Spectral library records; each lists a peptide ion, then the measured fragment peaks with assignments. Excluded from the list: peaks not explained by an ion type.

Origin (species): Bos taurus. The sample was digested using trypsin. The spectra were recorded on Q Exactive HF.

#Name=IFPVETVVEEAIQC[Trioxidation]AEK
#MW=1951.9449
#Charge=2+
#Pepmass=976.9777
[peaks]
147.113 | 63 y1 / 169.134 | 28 PV-CO internal / 197.129 | 33 PV internal / 201.123 | 23 TV internal / 233.165 | 48 a2 /
258.145 | 75 y2-H2O / 261.159 | 31 b2 / 276.155 | 100 y2 / 326.171 | 75 PVE internal / 329.183 | 36 y3-H2O /
347.192 | 58 y3 / 427.216 | 24 PVET internal / 498.185 | 61 y4 / 526.289 | 40 PVETV internal / 608.232 | 47 y5-H2O /
609.212 | 28 y5-NH3 / 739.322 | 21 y6 / 786.442 | 23 b7 / 810.366 | 47 y7
Certainty: highly likely

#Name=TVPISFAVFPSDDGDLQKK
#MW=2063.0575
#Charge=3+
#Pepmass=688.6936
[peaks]
147.113 | 18 y1 / 173.128 | 100 a2 / 183.149 | 59 PI-CO internal / 201.123 | 24 b2 / 211.144 | 28 PI internal /
275.206 | 6 y2 / 298.176 | 13 b3 / 306.145 | 29 SFA internal / 318.182 | 7 FAV internal / 405.214 | 18 SFAV internal /
516.276 | 23 PISFA internal / 516.356 | 11 y4 / 542.763 | 8 y10-H2O²⁺ / 551.770 | 54 y10²⁺ / 615.350 | 39 PISFAV internal /
625.301 | 27 y11²⁺ / 710.356 | 7 y13²⁺ / 803.422 | 12 y7 / 827.403 | 19 y15²⁺ / 918.460 | 7 y8 /
932.480 | 9 y17²⁺ / 1005.479 | 21 y9 / 1084.525 | 8 y10-H2O / 1102.532 | 87 y10 / 1249.599 | 33 y11 /
1348.683 | 16 y12
Certainty: almost certain

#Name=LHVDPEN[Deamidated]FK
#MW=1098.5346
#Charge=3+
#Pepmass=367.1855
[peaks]
84.045 | 30 imm E-H2O / 84.081 | 45 imm K-NH3 / 86.097 | 51 imm L/I / 88.039 | 10 imm D / 102.055 | 69 imm E /
110.072 | 25 imm H / 120.081 | 33 imm F / 129.102 | 67 y1-H2O / 130.087 | 40 y1-NH3 / 147.113 | 72 y1 /
199.108 | 4 PE-CO internal / 215.102 | 6 VD internal / 223.155 | 9 a2 / 227.102 | 7 PE internal / 233.126 | 16 b4²⁺ /
237.134 | 10 HV internal / 251.150 | 82 b2 / 276.169 | 11 y2-H2O / 294.181 | 96 y2 / 309.149 | 9 y5-H2O²⁺ /
318.155 | 8 y5²⁺ / 324.117 | 10 DPE-H2O internal / 342.128 | 8 DPE internal / 350.219 | 23 b3 / 352.161 | 22 HVD internal /
391.197 | 8 y3-H2O / 409.206 | 37 y3 / 447.232 | 7 b4-H2O / 465.246 | 100 b4 / 520.240 | 45 y4-H2O /
534.302 | 5 a5 / 538.246 | 6 y4 / 562.298 | 17 b5 / 635.303 | 4 y5
Certainty: highly likely